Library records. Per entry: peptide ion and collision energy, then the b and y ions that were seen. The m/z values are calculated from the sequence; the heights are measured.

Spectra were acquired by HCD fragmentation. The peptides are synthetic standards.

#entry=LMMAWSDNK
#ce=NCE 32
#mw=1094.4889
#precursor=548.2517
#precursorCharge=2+
|peak_mz|Rel. Int.|Annotation|
|-----|-----|-----|
|147.113|53|y1|
|245.132|575|b2|
|261.156|296|y2|
|376.172|186|b3|
|376.183|186|y3|
|447.209|28|b4|
|463.215|342|y4|
|633.289|10|b5|
|649.294|455|y5|
|720.321|515|b6|
|720.331|515|y6|
|835.348|11|b7|
|851.372|1000|y7|
|982.412|217|y8|
$$$$

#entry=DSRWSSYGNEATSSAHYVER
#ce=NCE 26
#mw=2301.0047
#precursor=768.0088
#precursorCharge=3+
|peak_mz|Rel. Int.|Annotation|
|-----|-----|-----|
|175.119|591|y1|
|352.180|450|y5++|
|359.167|197|b3|
|387.698|114|y6++|
|403.230|249|y3|
|431.214|127|y7++|
|474.730|365|y8++|
|525.254|356|y9++|
|527.223|322|b9++|
|560.773|431|y10++|
|566.293|649|y4|
|591.744|1000|b10++|
|625.294|158|y11++|
|627.263|386|b11++|
|632.279|164|b5|
|677.787|300|b12++|
|703.352|707|y5|
|710.826|303|y13++|
|719.311|212|b6|
|774.389|428|y6|
|861.421|610|y7|
|882.374|339|b7|
|939.396|234|b8|
|948.453|897|y8|
|1049.501|846|y9|
|1053.438|259|b9|
|1064.454|218|b19++|
|1120.538|241|y10|
|1182.481|216|b10|
|1253.518|189|b11|
$$$$

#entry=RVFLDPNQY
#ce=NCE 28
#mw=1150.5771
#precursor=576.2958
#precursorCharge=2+
|peak_mz|Rel. Int.|Annotation|
|-----|-----|-----|
|182.081|100|y1|
|256.177|20|b2|
|310.140|53|y2|
|316.182|5|b5++|
|364.708|25|b6++|
|403.245|46|b3|
|421.730|82|b7++|
|424.183|8|y3|
|485.759|97|b8++|
|516.329|166|b4|
|521.235|80|y4|
|631.356|1000|b5|
|636.262|20|y5|
|728.409|68|b6|
|842.452|251|b7|
|970.510|114|b8|
$$$$

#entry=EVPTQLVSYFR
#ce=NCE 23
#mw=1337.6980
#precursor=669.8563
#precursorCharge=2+
|peak_mz|Rel. Int.|Annotation|
|-----|-----|-----|
|175.119|6|y1|
|229.118|41|b2|
|322.187|10|y2|
|326.171|2|b3|
|427.219|2|b4|
|456.751|4|y7++|
|485.251|13|y3|
|507.274|4|y8++|
|555.801|1000|y9++|
|572.283|69|y4|
|605.335|6|y10++|
|668.361|12|b6|
|671.351|62|y5|
|767.430|11|b7|
|784.435|46|y6|
|854.462|3|b8|
|912.494|31|y7|
|1013.541|18|y8|
|1017.525|2|b9|
|1110.594|124|y9|
$$$$

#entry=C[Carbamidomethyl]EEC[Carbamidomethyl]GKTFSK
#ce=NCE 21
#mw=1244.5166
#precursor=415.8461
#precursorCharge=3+
|peak_mz|Rel. Int.|Annotation|
|-----|-----|-----|
|147.113|139|y1|
|234.145|56|y2|
|241.634|48|y4++|
|290.081|221|b2|
|334.192|167|y6++|
|381.213|83|y3|
|414.208|384|y7++|
|419.123|100|b3|
|478.729|1000|y8++|
|482.261|249|y4|
|543.250|658|y9++|
|550.213|65|b9++|
|667.377|94|y6|
$$$$

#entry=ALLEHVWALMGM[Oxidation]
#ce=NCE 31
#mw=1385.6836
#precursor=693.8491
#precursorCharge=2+
|peak_mz|Rel. Int.|Annotation|
|-----|-----|-----|
|166.053|470|y1|
|185.128|34|b2|
|223.075|1000|y2|
|298.213|12|b3|
|354.115|405|y3|
|425.235|4|b7++|
|427.255|6|b4|
|460.753|17|b8++|
|467.199|70|y4|
|517.295|9|b9++|
|538.236|39|y5|
|564.314|119|b5|
|611.326|4|b11++|
|663.382|279|b6|
|724.316|12|y6|
|849.462|144|b7|
|920.499|329|b8|
|960.443|5|y8|
|1033.583|325|b9|
|1089.486|4|y9|
|1164.623|102|b10|
|1202.570|6|y10|
|1221.645|47|b11|
$$$$

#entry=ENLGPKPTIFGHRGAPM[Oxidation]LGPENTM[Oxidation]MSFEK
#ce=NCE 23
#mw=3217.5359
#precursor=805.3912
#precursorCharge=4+
|peak_mz|Rel. Int.|Annotation|
|-----|-----|-----|
|147.113|96|y1|
|244.093|45|b2|
|394.669|33|y6++|
|423.224|48|y3|
|502.215|30|y8++|
|510.256|98|y4|
|525.951|99|b15+++|
|549.303|95|b10++|
|558.302|45|b16+++|
|607.314|925|b17+++|
|615.263|797|y10++|
|643.773|204|y11++|
|645.009|265|b18+++|
|646.343|32|b12++|
|664.016|1000|b19+++|
|700.315|63|y12++|
|724.394|65|b13++|
|739.381|169|b21+++|
|777.395|154|b22+++|
|788.332|180|y6|
|788.423|398|b15++|
|811.078|170|b23+++|
|822.359|59|y14++|
|836.950|33|b16++|
|837.446|58|b8|
|889.379|181|y7|
|903.770|41|b25+++|
|910.467|595|b17++|
|950.531|42|b9|
|954.796|39|y26+++|
|967.009|362|b18++|
|995.520|980|b19++|
|1003.422|312|y8|
|1030.505|45|y28+++|
|1108.568|59|b21++|
|1132.465|75|y9|
|1229.518|445|y10|
|1286.539|138|y11|
$$$$